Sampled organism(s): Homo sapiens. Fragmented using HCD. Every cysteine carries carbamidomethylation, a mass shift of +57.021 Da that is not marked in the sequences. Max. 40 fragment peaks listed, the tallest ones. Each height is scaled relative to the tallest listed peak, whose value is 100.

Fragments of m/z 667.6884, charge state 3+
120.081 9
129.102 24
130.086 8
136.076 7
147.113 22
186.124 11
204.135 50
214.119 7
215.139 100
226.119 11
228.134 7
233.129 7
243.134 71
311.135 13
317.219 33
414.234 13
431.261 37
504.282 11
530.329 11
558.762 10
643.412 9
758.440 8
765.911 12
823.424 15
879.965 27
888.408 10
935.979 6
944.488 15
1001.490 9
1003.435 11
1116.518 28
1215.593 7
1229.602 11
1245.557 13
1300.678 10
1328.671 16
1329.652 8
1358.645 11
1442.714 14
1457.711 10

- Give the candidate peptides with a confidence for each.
  IELDGDRLTTEDLVNLGK
Match confidence: 99%

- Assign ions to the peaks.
    147.113 y_1
  204.135 y_2
  317.219 y_3
  431.261 y_4
  530.329 y_5
  643.412 y_6
  758.440 y_7
  765.911 y_14++
  823.424 y_15++
  879.965 y_16++
  944.488 y_17++
  243.134 b_2
  1358.645 b_12
  129.102 y_1-H2O
  130.086 y_1-NH3
  186.124 y_2-H2O
  414.234 y_4-NH3
  935.979 y_17-NH3++
  215.139 a_2
  214.119 VN internal
  228.134 NL internal

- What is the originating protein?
  Histidine ammonia-lyase (HAL, P42357), residues 114 to 131.

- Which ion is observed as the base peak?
  Identity of m/z 215.139: a_2 - the first 2 residues (IE), charge 1+, minus CO.